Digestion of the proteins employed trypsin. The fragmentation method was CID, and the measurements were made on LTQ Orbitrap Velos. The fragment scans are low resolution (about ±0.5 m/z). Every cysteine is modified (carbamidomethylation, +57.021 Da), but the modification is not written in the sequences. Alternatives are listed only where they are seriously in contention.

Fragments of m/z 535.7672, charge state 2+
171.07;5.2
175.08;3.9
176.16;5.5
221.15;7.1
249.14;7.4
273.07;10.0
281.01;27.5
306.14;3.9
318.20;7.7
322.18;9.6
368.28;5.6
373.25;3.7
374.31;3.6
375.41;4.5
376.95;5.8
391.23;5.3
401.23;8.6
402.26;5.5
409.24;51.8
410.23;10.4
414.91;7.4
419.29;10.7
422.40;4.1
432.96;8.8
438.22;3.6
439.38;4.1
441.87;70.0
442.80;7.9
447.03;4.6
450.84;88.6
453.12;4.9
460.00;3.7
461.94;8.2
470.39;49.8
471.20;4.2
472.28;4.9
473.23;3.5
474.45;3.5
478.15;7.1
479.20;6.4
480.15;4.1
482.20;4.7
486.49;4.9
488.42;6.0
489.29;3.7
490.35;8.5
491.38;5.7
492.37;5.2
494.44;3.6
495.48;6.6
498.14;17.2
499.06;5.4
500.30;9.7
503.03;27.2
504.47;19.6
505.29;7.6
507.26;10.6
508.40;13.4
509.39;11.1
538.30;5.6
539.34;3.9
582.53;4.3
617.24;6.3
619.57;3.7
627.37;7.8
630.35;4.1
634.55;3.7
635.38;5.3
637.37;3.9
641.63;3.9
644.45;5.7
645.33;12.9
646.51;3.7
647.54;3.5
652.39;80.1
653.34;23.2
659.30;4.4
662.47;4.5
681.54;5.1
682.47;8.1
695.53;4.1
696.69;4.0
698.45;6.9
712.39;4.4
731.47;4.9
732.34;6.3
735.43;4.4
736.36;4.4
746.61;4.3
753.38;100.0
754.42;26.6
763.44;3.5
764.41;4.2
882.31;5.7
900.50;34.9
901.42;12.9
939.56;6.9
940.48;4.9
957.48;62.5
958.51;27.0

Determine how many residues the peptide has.
9 amino acid residues.

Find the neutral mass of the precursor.
1069.520 Da, i.e. (m/z − 1.00728) × 2.

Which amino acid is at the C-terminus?
R = arginine.

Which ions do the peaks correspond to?
b2 171.07, y1 175.08, b3 318.20, y2 322.18, b4-H2O 401.23, y3 409.24, y3 M+1 410.23, b4 419.29, y7-H2O 2+ 441.87, y7 2+ 450.84, y8-H2O 2+ 470.39, y4 538.30, b6-NH3 645.33, b6-NH3 M+1 646.51, y5 652.39, y5 M+1 653.34, b7-H2O 731.47, b7-NH3 732.34, y6-H2O 735.43, y6-NH3 736.36, y6 753.38, y6 M+1 754.42, y7 900.50, y7 M+1 901.42, y8-H2O 939.56, y8 957.48, y8 M+1 958.51

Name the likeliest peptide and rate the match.
1) IGFTNESFR (99%)

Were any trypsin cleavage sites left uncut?
No, none.

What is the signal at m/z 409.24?
It is y3 at m/z 409.24: the last 3 residues (SFR), charge 1+.